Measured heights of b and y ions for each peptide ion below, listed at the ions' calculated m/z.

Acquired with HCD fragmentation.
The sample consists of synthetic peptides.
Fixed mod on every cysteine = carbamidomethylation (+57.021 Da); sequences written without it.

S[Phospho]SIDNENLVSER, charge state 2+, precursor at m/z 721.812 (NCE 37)
m/z 175.119, Int. 34 (y1)
m/z 255.038, Int. 2 (b2)
m/z 304.162, Int. 10 (y2)
m/z 368.122, Int. 8 (b3)
m/z 391.194, Int. 72 (y3)
m/z 490.262, Int. 45 (y4)
m/z 603.346, Int. 23 (y5)
m/z 717.389, Int. 49 (y6)
m/z 846.432, Int. 28 (y7)
m/z 960.474, Int. 51 (y8)
m/z 1075.501, Int. 100 (y9)
m/z 1188.585, Int. 4 (y10)
m/z 1275.618, Int. 2 (y11)

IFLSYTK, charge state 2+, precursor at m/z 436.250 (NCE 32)
m/z 147.113, Int. 15 (y1)
m/z 248.160, Int. 51 (y2)
m/z 261.160, Int. 34 (b2)
m/z 411.224, Int. 31 (y3)
m/z 498.256, Int. 56 (y4)
m/z 611.340, Int. 100 (y5)
m/z 758.408, Int. 83 (y6)

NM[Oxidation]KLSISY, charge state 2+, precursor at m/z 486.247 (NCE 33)
m/z 182.081, Int. 100 (y1)
m/z 262.086, Int. 17 (b2)
m/z 269.113, Int. 70 (y2)
m/z 390.181, Int. 7 (b3)
m/z 503.265, Int. 11 (b4)
m/z 590.297, Int. 13 (b5)
m/z 703.381, Int. 6 (b6)
m/z 710.408, Int. 11 (y6)
m/z 790.413, Int. 2 (b7)

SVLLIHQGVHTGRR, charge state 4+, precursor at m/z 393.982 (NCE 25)
m/z 130.085, Int. 1 (y3+++)
m/z 175.119, Int. 4 (y1)
m/z 187.108, Int. 19 (b2)
m/z 300.192, Int. 2 (b3)
m/z 313.678, Int. 2 (y5++)
m/z 349.857, Int. 24 (y9+++)
m/z 387.551, Int. 33 (y10+++)
m/z 391.723, Int. 8 (y7++)
m/z 425.246, Int. 27 (y11+++)
m/z 455.752, Int. 22 (y8++)
m/z 462.941, Int. 100 (y12+++)
m/z 489.289, Int. 2 (y4)
m/z 495.964, Int. 2 (y13+++)
m/z 524.281, Int. 59 (y9++)
m/z 580.823, Int. 71 (y10++)
m/z 637.365, Int. 17 (y11++)

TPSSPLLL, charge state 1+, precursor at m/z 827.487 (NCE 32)
m/z 199.108, Int. 22 (b2)
m/z 245.186, Int. 26 (y2)
m/z 286.140, Int. 10 (b3)
m/z 373.172, Int. 42 (b4)
m/z 455.323, Int. 100 (y4)
m/z 470.225, Int. 15 (b5)
m/z 542.355, Int. 12 (y5)
m/z 583.309, Int. 52 (b6)
m/z 696.393, Int. 30 (b7)
m/z 726.440, Int. 11 (y7)

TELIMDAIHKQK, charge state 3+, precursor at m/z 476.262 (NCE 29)
m/z 147.113, Int. 12 (y1)
m/z 231.098, Int. 83 (b2)
m/z 275.171, Int. 4 (y2)
m/z 344.182, Int. 10 (b3)
m/z 362.727, Int. 8 (y6++)
m/z 403.266, Int. 10 (y3)
m/z 420.240, Int. 11 (y7++)
m/z 485.761, Int. 56 (y8++)
m/z 540.325, Int. 19 (y4)
m/z 542.303, Int. 62 (y9++)
m/z 598.845, Int. 100 (y10++)
m/z 653.409, Int. 7 (y5)
m/z 663.366, Int. 15 (y11++)
m/z 724.446, Int. 9 (y6)
m/z 839.473, Int. 20 (y7)
m/z 970.514, Int. 47 (y8)
m/z 1083.598, Int. 2 (y9)

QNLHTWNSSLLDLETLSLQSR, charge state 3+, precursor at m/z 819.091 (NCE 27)
m/z 175.119, Int. 9 (y1)
m/z 243.109, Int. 2 (b2)
m/z 262.151, Int. 21 (y2)
m/z 390.210, Int. 27 (y3)
m/z 491.230, Int. 2 (b8++)
m/z 493.252, Int. 4 (b4)
m/z 503.294, Int. 33 (y4)
m/z 534.747, Int. 12 (b9++)
m/z 590.326, Int. 100 (y5)
m/z 594.299, Int. 2 (b5)
m/z 647.831, Int. 11 (b11++)
m/z 703.410, Int. 47 (y6)
m/z 705.344, Int. 60 (b12++)
m/z 761.886, Int. 10 (b13++)
m/z 780.379, Int. 5 (b6)
m/z 804.457, Int. 78 (y7)
m/z 826.407, Int. 11 (b14++)
m/z 876.931, Int. 7 (b15++)
m/z 894.422, Int. 8 (b7)
m/z 933.500, Int. 63 (y8)
m/z 976.989, Int. 2 (b17++)
m/z 981.454, Int. 3 (b8)
m/z 1046.584, Int. 20 (y9)
m/z 1068.486, Int. 8 (b9)
m/z 1161.611, Int. 36 (y10)
m/z 1181.570, Int. 13 (b10)
m/z 1274.695, Int. 11 (y11)
m/z 1409.681, Int. 8 (b12)
m/z 1522.765, Int. 3 (b13)

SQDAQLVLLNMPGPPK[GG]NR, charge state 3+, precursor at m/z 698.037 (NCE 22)
m/z 175.119, Int. 2 (y1)
m/z 216.098, Int. 28 (b2)
m/z 289.162, Int. 2 (y2)
m/z 331.125, Int. 14 (b3)
m/z 363.206, Int. 7 (y5++)
m/z 402.162, Int. 10 (b4)
m/z 440.243, Int. 64 (y7++)
m/z 505.764, Int. 11 (y8++)
m/z 530.221, Int. 8 (b5)
m/z 562.785, Int. 7 (y9++)
m/z 619.327, Int. 13 (y10++)
m/z 628.353, Int. 2 (y4)
m/z 643.305, Int. 11 (b6)
m/z 675.869, Int. 24 (y11++)
m/z 725.405, Int. 37 (y5)
m/z 742.373, Int. 16 (b7)
m/z 781.945, Int. 19 (y13++)
m/z 782.427, Int. 23 (y6)
m/z 845.975, Int. 17 (y14++)
m/z 855.457, Int. 12 (b8)
m/z 879.480, Int. 100 (y7)
m/z 881.493, Int. 18 (y15++)
m/z 939.007, Int. 47 (y16++)
m/z 968.541, Int. 6 (b9)
m/z 1010.520, Int. 8 (y8)
m/z 1082.584, Int. 12 (b10)
m/z 1124.563, Int. 9 (y9)
m/z 1213.625, Int. 10 (b11)
m/z 1237.647, Int. 3 (y10)
m/z 1350.731, Int. 2 (y11)

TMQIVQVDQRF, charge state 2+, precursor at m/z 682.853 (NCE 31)
m/z 233.095, Int. 22 (b2)
m/z 322.187, Int. 8 (y2)
m/z 361.154, Int. 75 (b3)
m/z 396.704, Int. 2 (y6++)
m/z 446.238, Int. 8 (y7++)
m/z 450.246, Int. 62 (y3)
m/z 474.238, Int. 21 (b4)
m/z 565.273, Int. 29 (y4)
m/z 573.307, Int. 6 (b5)
m/z 664.341, Int. 31 (y5)
m/z 701.365, Int. 3 (b6)
m/z 792.400, Int. 74 (y6)
m/z 891.468, Int. 100 (y7)
m/z 1004.552, Int. 53 (y8)
m/z 1132.611, Int. 28 (y9)

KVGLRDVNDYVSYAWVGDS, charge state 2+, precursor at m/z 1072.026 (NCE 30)
m/z 221.077, Int. 6 (y2)
m/z 278.098, Int. 2 (y3)
m/z 377.167, Int. 20 (y4)
m/z 499.275, Int. 3 (b9++)
m/z 563.246, Int. 20 (y5)
m/z 580.807, Int. 7 (b10++)
m/z 630.341, Int. 19 (b11++)
m/z 634.283, Int. 4 (y6)
m/z 669.404, Int. 5 (b6)
m/z 673.857, Int. 18 (b12++)
m/z 755.388, Int. 23 (b13++)
m/z 790.907, Int. 100 (b14++)
m/z 797.346, Int. 2 (y7)
m/z 882.516, Int. 7 (b8)
m/z 883.947, Int. 52 (b15++)
m/z 933.481, Int. 48 (b16++)
m/z 961.992, Int. 6 (b17++)
m/z 997.543, Int. 26 (b9)
m/z 1019.505, Int. 15 (b18++)
m/z 1160.606, Int. 11 (b10)
m/z 1259.674, Int. 21 (b11)
m/z 1346.706, Int. 5 (b12)
m/z 1509.770, Int. 4 (b13)
m/z 1580.807, Int. 5 (b14)

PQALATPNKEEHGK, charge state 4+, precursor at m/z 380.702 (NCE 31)
m/z 147.113, Int. 14 (y1)
m/z 171.100, Int. 3 (y3++)
m/z 204.134, Int. 28 (y2)
m/z 226.119, Int. 66 (b2)
m/z 235.622, Int. 2 (y4++)
m/z 297.156, Int. 100 (b3)
m/z 313.495, Int. 30 (y8+++)
m/z 341.193, Int. 32 (y3)
m/z 347.177, Int. 2 (y9+++)
m/z 364.190, Int. 8 (y6++)
m/z 410.240, Int. 64 (b4)
m/z 421.212, Int. 27 (y7++)
m/z 469.738, Int. 93 (y8++)
m/z 470.236, Int. 67 (y4)
m/z 481.277, Int. 38 (b5)
m/z 520.262, Int. 10 (y9++)
m/z 555.781, Int. 3 (y10++)
m/z 599.278, Int. 29 (y5)
m/z 727.373, Int. 25 (y6)
m/z 841.416, Int. 24 (y7)
m/z 938.469, Int. 5 (y8)